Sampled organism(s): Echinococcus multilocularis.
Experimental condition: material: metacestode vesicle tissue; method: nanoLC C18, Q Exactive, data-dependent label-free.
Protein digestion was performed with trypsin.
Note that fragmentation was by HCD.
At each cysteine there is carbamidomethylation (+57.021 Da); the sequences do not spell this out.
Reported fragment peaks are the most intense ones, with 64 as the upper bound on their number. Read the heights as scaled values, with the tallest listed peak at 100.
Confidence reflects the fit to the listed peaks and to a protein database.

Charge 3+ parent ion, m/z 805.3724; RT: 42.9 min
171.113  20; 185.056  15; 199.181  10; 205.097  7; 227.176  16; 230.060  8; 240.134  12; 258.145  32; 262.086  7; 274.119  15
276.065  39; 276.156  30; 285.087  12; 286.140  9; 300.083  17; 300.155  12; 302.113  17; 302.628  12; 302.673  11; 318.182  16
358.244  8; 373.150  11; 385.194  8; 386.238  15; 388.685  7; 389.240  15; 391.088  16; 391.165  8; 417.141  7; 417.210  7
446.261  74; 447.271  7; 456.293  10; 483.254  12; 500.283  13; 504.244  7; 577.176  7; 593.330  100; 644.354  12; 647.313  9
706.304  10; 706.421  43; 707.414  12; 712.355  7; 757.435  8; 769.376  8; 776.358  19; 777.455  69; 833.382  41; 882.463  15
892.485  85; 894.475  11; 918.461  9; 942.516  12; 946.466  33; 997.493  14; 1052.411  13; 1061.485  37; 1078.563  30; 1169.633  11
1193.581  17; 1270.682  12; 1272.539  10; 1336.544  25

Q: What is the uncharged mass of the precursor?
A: 2413.095 Da, i.e. (m/z − 1.00728) × 3.

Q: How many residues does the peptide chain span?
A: Residues: 21.

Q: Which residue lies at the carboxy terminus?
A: K (lysine).

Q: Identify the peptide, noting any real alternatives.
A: KGSINM(+15.99)EGLDCDWDAIFGLEK 0.99

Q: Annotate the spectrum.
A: 171.113 = internal GL, 205.097 = internal FG, 258.145 = y2-H2O, 262.086 = internal NM(+15.99), 274.119 = internal DW-CO, 276.065 = internal DC, 276.156 = y2, 286.140 = internal GLD, 300.155 = internal EGL, 302.113 = internal DW, 318.182 = internal IFG, 358.244 = a4, 373.150 = internal WDA, 386.238 = b4, 388.685 = b7++, 389.240 = y3, 417.141 = internal DWD, 446.261 = y4, 483.254 = b5-NH3, 500.283 = b5, 593.330 = y5, 647.313 = b6, 706.421 = y6, 776.358 = b7, 777.455 = y7, 833.382 = b8, 882.463 = b9-CH4SO, 892.485 = y8, 946.466 = b9, 997.493 = b10-CH4SO, 1061.485 = b10, 1078.563 = y9, 1193.581 = y10, 1336.544 = b12

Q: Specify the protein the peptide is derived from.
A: phosphoenolpyruvate carboxykinase (GTP) (I3NX80), residues 584 to 604; the same sequence is also encoded elsewhere (other genes: 1).

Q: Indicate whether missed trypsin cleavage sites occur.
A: Missed sites: 1, after K1.

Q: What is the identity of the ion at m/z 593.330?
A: m/z 593.330 is assigned as y5, that is, the last 5 residues (FGLEK), charge 1+.